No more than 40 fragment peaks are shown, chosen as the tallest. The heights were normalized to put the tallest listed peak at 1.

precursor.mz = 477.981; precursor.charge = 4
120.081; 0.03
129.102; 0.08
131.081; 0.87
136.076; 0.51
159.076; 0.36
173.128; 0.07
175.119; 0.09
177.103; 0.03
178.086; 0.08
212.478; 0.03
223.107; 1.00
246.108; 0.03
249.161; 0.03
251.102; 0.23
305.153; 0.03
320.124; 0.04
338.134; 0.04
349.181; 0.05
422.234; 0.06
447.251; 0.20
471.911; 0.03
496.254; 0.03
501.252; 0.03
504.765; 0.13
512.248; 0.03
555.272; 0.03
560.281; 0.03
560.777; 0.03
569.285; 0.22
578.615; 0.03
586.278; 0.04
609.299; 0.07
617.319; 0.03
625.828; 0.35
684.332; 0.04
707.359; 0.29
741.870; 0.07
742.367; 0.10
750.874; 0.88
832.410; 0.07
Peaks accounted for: 175.119: y1, 349.181: y3, 512.248: y4, 609.299: y5, 305.153: y5++, 447.251: y7++, 504.765: y8++, 569.285: y9++, 625.828: y10++, 707.359: y11++, 471.911: y11+++, 750.874: y12++, 832.410: y13++, 555.272: y13+++, 159.076: b2, 246.108: b3, 496.254: y8-NH3++, 560.281: y9-H2O++, 560.777: y9-NH3++, 617.319: y10-NH3++, 741.870: y12-H2O++, 742.367: y12-NH3++, 131.081: a2, 223.107: internal-SY-CO, 251.102: internal-SY, 320.124: internal-SYS-H2O, 338.134: internal-SYS, 136.076: immonium Y
Likeliest peptide: SASYSYLEDRKPYSSR [confident]
PTMs: none; Elemental formula: C83H125N23O29; Explained intensity: 92%; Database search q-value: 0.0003; Source protein: Protein phosphatase 1 regulatory subunit 12A (Ppp1r12a, Q9DBR7); Location: 907-922; Taxon: Mus musculus; Precursor neutral mass: 1907.895 Da; Stretches of unproven order: S1-A2, R10-K11

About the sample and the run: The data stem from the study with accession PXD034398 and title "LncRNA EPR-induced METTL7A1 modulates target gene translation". Species: Mus musculus. Protein digestion was performed with trypsin. The instrument in this experiment was Q Exactive.